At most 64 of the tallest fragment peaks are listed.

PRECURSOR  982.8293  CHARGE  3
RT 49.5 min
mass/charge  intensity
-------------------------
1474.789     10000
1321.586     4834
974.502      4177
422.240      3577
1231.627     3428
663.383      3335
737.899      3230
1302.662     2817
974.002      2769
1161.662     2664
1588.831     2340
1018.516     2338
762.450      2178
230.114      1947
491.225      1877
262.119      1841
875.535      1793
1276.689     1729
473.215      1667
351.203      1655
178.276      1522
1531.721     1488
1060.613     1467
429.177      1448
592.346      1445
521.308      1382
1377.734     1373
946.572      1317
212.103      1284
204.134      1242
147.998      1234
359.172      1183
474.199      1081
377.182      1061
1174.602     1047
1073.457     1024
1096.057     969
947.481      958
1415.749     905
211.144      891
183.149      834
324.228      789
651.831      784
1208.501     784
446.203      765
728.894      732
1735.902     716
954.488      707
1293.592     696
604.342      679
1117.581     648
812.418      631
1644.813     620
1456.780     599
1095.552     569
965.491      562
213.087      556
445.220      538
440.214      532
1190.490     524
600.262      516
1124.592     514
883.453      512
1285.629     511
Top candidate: no reliable match
Neutral mass: 2945.466 Da

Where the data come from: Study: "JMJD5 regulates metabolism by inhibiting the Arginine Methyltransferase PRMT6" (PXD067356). Species in the dataset: Homo sapiens and Mus musculus. The sample: genotype: JMJD5 wild type. Digested with trypsin. MS/MS on Orbitrap Fusion Lumos, fragmentation by HCD.